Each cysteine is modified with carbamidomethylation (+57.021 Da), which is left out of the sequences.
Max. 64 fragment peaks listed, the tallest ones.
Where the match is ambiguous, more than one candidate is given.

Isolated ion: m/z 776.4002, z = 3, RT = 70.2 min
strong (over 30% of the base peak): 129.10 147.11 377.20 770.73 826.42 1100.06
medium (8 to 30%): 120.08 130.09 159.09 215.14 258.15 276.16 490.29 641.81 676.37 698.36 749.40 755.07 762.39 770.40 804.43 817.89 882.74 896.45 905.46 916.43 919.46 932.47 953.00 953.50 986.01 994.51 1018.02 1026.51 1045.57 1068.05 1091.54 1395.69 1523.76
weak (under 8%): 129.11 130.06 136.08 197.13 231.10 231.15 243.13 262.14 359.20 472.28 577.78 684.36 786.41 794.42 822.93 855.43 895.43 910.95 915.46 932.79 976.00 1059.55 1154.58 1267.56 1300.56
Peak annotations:
mz,ion
120.08,imm F
129.10,y1-H2O
129.11,imm R
130.09,y1-NH3
147.11,y1
159.09,imm W
197.13,int. IT-H2O
215.14,int. IT
231.10,int. TE
243.13,int. EL
258.15,y2-H2O
276.16,y2
377.20,y3
472.28,y4-H2O
490.29,y4
641.81,b10²⁺
676.37,y5
698.36,b11²⁺
755.07,p-CH4SO³⁺
762.39,b12²⁺
770.40,p-H2O³⁺
770.73,p-NH3³⁺
786.41,y6-H2O
804.43,y6
817.89,b13-NH3²⁺
822.93,y13²⁺
826.42,b13²⁺
896.45,y14²⁺
910.95,b14-NH3²⁺
915.46,y7-NH3
919.46,b14²⁺
932.47,y7
953.00,y15²⁺
976.00,b15²⁺
1018.02,b16-NH3²⁺
1026.51,b16²⁺
1045.57,y8
1068.05,y17-CH4SO²⁺
1091.54,y17-NH3²⁺
1100.06,y17²⁺
1395.69,b11
1523.76,b12
Best match: KFM[+15.9949]LFREANELQQWITEK, probability 99%
PTMs: oxidation on M3; Molecular formula: C106H163N27O30S; Theoretical neutral mass: 2326.1780 Da; Intensity explained: 81%; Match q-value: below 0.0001; Protein: Spectrin alpha chain, non-erythrocytic 1 (Sptan1, P16546); Residues: 1093-1110; Taxon: Mus musculus; Order not fixed by the main ion series: F2-M3, R6-E10

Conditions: The study covers Homo sapiens and Mus musculus. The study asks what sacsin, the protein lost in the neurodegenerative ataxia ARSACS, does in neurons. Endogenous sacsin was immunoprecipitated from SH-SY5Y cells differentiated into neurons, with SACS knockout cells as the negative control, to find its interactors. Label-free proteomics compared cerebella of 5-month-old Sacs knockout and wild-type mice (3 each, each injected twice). The sample: strain: C57BL/6; material: cerebellum; genotype: Sacs knockout; extract: whole tissue lysate (8 M urea); method: Orbitrap Exploris 480. The proteins had been digested by trypsin. The fragments were produced by HCD.